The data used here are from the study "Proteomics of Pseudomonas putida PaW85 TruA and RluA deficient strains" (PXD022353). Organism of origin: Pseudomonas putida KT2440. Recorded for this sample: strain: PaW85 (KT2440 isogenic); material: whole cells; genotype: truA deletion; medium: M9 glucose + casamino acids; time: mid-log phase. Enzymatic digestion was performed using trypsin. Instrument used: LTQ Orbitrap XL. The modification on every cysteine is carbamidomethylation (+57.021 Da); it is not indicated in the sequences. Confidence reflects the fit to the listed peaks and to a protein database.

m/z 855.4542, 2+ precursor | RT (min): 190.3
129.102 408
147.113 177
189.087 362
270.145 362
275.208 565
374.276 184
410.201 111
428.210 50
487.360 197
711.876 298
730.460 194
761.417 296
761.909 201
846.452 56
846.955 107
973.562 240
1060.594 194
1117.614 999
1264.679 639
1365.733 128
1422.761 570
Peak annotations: {"y10": 1117.614, "y11": 1264.679, "y13": 1422.761, "y2": 275.208, "y1-H2O": 129.102, "b3-H2O": 270.145, "b2": 189.087, "y13++": 711.876, "y14++": 761.417, "y8": 973.562, "y4": 487.360, "y6": 730.460, "y9": 1060.594, "y3": 374.276, "y1": 147.113, "y12": 1365.733, "precursor-H2O++ isotope": 846.955, "precursor-H2O++": 846.452, "b5-H2O": 428.210}
Possible peptides:
1. TSVGTFGSGWGWLVKK, probability 0.99
Modified residues: none
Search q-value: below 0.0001
Precursor neutral mass: 1708.894 Da
Order not fixed by the main ion series: T1-S2, G9-W10, G11-W12